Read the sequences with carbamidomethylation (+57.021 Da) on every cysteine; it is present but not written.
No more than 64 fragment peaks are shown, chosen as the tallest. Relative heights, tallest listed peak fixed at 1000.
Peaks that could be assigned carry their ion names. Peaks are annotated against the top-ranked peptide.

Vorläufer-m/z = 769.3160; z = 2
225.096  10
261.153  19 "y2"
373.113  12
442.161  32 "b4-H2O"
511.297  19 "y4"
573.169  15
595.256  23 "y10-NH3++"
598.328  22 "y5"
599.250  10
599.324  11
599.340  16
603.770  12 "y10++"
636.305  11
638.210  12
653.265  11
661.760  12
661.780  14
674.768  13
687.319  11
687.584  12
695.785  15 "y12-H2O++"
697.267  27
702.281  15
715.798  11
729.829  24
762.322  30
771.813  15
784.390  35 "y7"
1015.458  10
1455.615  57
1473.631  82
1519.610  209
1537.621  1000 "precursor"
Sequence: ESDQM(ox)M(ox)DASHLNK [high, 90%]
PTMs: oxidation on M5 and oxidation on M6 | Chemical formula: C59H96N18O26S2 | Calculated mass: 1536.6185 Da | Intensity explained: 64% | Bonds covered: 5 of 12 | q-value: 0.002 | Source protein: Restriction of telomere capping protein 5 (RTC5, Q12108) | Position in protein: 374-386 | Precursor neutral mass: 1536.617 Da | Stretches of unproven order: E1-D3, Q4-M6, D7-A8, H10-L11, N12-K13

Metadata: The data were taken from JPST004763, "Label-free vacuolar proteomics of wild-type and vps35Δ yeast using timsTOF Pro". The sample is from Saccharomyces cerevisiae. Proteins were subjected to digestion with trypsin. Measured on timsTOF Pro.